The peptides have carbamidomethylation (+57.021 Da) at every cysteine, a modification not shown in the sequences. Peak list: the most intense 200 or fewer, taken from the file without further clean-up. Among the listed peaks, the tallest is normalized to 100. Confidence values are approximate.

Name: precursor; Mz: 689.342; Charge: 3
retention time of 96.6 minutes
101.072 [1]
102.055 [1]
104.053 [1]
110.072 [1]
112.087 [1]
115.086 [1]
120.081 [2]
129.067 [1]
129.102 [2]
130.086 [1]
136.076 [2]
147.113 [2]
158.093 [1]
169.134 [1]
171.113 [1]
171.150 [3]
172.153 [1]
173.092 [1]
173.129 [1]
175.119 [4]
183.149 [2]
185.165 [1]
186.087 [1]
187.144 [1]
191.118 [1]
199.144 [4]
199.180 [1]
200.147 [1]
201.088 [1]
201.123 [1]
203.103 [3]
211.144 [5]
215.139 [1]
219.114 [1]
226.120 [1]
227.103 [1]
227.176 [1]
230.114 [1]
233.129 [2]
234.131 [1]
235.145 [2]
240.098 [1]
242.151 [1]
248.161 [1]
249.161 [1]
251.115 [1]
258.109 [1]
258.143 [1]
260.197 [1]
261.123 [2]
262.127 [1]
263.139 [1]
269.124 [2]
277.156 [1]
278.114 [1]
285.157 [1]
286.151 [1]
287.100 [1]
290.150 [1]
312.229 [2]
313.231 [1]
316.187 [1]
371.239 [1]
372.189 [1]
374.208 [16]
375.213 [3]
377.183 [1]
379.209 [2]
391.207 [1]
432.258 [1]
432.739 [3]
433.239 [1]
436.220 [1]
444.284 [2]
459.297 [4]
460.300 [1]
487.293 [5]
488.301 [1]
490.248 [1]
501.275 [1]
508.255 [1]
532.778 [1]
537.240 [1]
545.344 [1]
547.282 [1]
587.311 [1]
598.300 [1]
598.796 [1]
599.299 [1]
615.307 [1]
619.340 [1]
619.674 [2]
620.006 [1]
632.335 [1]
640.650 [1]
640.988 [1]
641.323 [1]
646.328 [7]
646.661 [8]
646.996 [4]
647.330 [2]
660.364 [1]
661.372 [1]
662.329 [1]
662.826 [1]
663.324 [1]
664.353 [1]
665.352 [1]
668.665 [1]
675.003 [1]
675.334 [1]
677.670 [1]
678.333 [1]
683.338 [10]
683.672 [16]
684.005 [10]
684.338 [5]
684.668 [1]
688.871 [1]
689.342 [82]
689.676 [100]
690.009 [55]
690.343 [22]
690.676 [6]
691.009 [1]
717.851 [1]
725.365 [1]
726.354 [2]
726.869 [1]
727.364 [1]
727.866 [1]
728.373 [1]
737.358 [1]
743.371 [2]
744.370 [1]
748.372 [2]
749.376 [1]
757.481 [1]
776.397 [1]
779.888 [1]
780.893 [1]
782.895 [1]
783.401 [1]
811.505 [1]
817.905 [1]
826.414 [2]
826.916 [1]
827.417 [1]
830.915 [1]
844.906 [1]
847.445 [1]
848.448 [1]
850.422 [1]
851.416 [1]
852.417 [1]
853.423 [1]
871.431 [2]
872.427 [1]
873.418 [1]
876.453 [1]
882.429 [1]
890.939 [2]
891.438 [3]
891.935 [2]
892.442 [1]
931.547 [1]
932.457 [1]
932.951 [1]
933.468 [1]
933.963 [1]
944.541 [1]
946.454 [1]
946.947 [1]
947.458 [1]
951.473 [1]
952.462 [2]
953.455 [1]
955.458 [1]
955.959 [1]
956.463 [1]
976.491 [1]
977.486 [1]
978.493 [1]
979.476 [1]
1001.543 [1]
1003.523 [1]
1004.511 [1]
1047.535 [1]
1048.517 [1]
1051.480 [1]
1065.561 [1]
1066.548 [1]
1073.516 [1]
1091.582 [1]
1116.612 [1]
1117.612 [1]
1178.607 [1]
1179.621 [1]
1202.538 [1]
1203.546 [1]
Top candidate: ERESLQQMAEVTREGFR
Assignment confidence: confident, 99%
Elemental formula: C85H140N28O30S
Theoretical neutral mass: 2065.0011 Da
Share of listed intensity explained: 72%
Protein's organism: Homo sapiens
Peaks accounted for: 689.676 (precursor^3+ isotope), 689.342 (precursor^3+), 690.009 (precursor^3+ 2nd isotope), 690.343 (precursor^3+ 3rd isotope), 683.672 (precursor-NH3^3+), 683.338 (precursor-H2O^3+), 684.005 (precursor-NH3^3+ isotope), 646.661 (y16^3+ isotope), 646.328 (y16^3+), 684.338 (precursor-NH3^3+ 2nd isotope), 646.996 (y16^3+ 2nd isotope), 175.119 (y1), 432.739 (y7^2+), 891.438 (y15^2+ isotope), 890.939 (y15^2+), 379.209 (y3), 826.414 (y14^2+), 647.330 (y16^3+ 3rd isotope), 726.354 (y12^2+), 120.081 (imm F), 748.372 (y6-NH3), 871.431 (b7), 269.124 (b2-NH3), 743.371 (b6), 891.935 (y15^2+ 2nd isotope), 684.668 (precursor-NH3^3+ 3rd isotope), 946.454 (b16^2+), 433.239 (y7^2+ isotope), 101.072 (imm Q), 615.307 (b5), 826.916 (y14^2+ isotope), 662.329 (y11^2+), 976.491 (y8-NH3), 104.053 (imm M), 112.087 (imm R-NH3), 847.445 (y7-NH3), 286.151 (b2), 872.427 (b7 isotope), 1202.538 (b10), 372.189 (b6^2+), 436.220 (b7^2+), 827.417 (y14^2+ 2nd isotope), 102.055 (a1), 598.300 (y10^2+), 717.851 (y12-NH3^2+), 158.093 (y1-NH3), 782.895 (y13^2+), 744.370 (b6 isotope), 749.376 (y6-NH3 isotope), 848.448 (y7-NH3 isotope), 779.888 (b13^2+), 882.429 (y15-NH3^2+), 662.826 (y11^2+ isotope), 783.401 (y13^2+ isotope), 598.796 (y10^2+ isotope), 892.442 (y15^2+ 3rd isotope), 508.255 (y4), 664.353 (y5), 599.299 (y10^2+ 2nd isotope), 1203.546 (b10 isotope), 1073.516 (b9), 725.365 (b6-H2O), 817.905 (y14-NH3^2+), 977.486 (y8-NH3 isotope), 532.778 (y9^2+), 490.248 (y4-H2O), 663.324 (y11^2+ 2nd isotope)

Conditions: Sampled organism(s): Homo sapiens. The sample: method: Q Exactive, LC-MS/MS. The digest was prepared with trypsin. The spectra were recorded with HCD fragmentation.